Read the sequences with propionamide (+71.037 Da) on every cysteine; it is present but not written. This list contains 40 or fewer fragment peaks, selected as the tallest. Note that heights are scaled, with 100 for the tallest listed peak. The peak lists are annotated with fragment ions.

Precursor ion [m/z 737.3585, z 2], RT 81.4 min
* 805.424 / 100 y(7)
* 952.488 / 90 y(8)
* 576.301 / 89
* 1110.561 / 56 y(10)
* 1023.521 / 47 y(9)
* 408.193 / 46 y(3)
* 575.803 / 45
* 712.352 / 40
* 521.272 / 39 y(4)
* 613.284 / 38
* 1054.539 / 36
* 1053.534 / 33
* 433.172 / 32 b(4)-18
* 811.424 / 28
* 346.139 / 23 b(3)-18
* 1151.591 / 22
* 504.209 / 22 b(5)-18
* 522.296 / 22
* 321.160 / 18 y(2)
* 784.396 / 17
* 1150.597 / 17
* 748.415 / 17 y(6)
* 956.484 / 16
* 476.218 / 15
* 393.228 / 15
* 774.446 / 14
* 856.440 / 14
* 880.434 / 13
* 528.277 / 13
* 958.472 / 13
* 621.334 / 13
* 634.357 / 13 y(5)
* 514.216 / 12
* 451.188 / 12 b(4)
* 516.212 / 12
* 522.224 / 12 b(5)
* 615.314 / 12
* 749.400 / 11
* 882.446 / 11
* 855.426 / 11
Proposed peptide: DTFSAFGNILSCK (0.99)
Mods: only the fixed ones | Chemical formula: C65H100N16O21S | Monoisotopic mass: 1472.6970 Da | Precursor mass error: +3.7 ppm | Explained intensity: 47% | Bond coverage: 9 of 12 | Precursor neutral mass: 1472.702 Da | Order taken from the database: D1-F3, C12-K13

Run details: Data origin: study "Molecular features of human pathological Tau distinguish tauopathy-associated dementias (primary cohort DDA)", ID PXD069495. The specimen is from Homo sapiens. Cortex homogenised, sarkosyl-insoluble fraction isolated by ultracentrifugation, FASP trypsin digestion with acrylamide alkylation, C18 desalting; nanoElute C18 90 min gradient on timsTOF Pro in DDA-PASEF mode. Protease: trypsin. The measurements were made on timsTOF Pro.